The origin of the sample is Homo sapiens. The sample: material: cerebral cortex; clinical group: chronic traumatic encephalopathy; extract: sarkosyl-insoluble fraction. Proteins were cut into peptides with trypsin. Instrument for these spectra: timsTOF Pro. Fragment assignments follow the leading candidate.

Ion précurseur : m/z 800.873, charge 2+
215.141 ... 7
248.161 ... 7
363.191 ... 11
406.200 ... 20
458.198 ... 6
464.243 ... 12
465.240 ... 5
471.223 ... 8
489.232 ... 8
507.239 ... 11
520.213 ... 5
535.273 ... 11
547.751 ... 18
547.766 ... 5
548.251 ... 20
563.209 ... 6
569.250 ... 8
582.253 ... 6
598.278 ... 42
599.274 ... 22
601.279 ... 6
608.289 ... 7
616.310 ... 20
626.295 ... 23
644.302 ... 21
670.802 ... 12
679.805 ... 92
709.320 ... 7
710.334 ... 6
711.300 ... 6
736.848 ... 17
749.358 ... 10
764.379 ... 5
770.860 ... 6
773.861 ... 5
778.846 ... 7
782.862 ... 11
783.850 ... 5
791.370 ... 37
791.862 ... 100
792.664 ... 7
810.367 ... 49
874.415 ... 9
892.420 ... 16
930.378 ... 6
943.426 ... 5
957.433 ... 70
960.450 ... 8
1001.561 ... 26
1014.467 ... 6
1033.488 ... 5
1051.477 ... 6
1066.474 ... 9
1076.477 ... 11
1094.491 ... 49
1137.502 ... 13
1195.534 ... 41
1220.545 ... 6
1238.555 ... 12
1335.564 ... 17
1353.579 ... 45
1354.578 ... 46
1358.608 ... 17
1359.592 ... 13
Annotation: 215.141 [a(2)]; 248.161 [y(2)]; 363.191 [y(3)]; 406.200 [b(3)]; 464.243 [y(4)]; 489.232 [b(4)-H2O]; 507.239 [b(4)]; 535.273 [y(5)]; 547.751 [y(9)(2+)]; 548.251 [y(9)(2+) iso1]; 569.250 [b(9)(2+)]; 598.278 [y(10)(2+)]; 616.310 [a(5)]; 626.295 [b(5)-H2O]; 644.302 [b(5)]; 670.802 [y(11)-H2O(2+)]; 679.805 [y(11)(2+)]; 709.320 [y(6)]; 791.370 [b(6)]; 791.862 [precursor-H2O(2+)]; 810.367 [y(7)]; 874.415 [b(7)-H2O]; 892.420 [b(7)]; 957.433 [y(8)]; 1066.474 [b(8)]; 1076.477 [y(9)-H2O]; 1094.491 [y(9)]; 1137.502 [b(9)]; 1195.534 [y(10)]; 1220.545 [b(10)-H2O]; 1238.555 [b(10)]; 1335.564 [b(11)-H2O]; 1353.579 [b(11)]; 1354.578 [b(11) iso1]; 1358.608 [y(11)]
Candidates:
1. EIYTHFTC(+71.04)ATDTK, 99%
Formula: C70H105N17O24S; Share of listed intensity explained: 79%; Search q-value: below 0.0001; Residues the ladder does not order: E1-I2, T12-K13